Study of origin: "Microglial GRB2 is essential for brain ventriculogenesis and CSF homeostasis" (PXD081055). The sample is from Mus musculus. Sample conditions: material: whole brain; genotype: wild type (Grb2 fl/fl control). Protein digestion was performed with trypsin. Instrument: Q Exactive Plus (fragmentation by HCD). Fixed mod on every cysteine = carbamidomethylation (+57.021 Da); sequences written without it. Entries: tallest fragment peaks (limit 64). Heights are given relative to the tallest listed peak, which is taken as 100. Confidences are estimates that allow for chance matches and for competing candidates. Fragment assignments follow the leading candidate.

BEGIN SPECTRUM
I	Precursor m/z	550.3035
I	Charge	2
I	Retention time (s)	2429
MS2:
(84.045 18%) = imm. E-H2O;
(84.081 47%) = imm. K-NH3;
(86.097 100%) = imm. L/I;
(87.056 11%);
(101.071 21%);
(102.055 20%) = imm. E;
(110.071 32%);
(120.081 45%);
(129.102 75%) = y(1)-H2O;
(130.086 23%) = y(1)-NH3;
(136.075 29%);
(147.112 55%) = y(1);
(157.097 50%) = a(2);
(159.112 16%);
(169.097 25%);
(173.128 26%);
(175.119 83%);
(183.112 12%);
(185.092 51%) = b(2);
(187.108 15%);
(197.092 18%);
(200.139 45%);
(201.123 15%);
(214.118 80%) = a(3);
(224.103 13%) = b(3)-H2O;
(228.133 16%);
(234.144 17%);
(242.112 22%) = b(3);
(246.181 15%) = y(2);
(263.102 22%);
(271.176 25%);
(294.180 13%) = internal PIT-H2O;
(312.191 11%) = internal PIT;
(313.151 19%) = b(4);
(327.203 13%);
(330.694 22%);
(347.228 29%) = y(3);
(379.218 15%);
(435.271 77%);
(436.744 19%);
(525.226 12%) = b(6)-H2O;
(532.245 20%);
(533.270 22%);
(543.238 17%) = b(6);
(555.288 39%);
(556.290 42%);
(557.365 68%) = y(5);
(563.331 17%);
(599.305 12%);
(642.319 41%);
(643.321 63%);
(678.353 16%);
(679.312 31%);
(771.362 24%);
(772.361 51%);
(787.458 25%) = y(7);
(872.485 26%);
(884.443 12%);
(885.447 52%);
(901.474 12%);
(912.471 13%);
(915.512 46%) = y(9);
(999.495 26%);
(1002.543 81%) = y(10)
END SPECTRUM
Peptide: PSGATEPITVK, 99%
PTMs: none | Monoisotopic mass: 1098.5921 Da | Precursor mass error: +0.3 ppm | Bond coverage: 8 of 10 | Order not fixed by the main ion series: T5-E6, P7-I8